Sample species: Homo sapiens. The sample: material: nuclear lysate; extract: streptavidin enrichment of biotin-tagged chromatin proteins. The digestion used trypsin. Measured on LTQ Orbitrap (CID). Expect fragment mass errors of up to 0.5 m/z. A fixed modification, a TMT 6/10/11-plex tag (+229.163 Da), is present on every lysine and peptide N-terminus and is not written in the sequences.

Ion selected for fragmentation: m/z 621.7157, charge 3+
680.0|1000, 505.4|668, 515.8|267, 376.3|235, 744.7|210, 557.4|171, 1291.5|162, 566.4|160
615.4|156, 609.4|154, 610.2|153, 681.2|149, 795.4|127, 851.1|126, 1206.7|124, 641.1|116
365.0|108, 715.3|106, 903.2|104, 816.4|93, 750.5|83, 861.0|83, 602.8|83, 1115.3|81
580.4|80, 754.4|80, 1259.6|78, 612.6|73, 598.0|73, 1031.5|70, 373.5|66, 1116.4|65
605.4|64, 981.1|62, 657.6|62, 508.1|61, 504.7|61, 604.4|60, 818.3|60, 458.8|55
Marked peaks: {"y1": 376.3, "y2": 505.4, "b7++": 515.8, "b8-H2O++": 557.4, "b8++": 566.4, "y8-H2O++": 602.8, "b10++": 680.0, "y4-NH3": 715.3, "b11++": 744.7, "b5": 754.4, "y5-NH3": 816.4}
Best candidate: LGQLLYLTNLEK [probable, 90%]
Mods: only the fixed ones
Precursor mass error: -1.6 ppm
Matched intensity: 53%
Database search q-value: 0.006
Species: Homo sapiens
Measured neutral mass: 1862.125 Da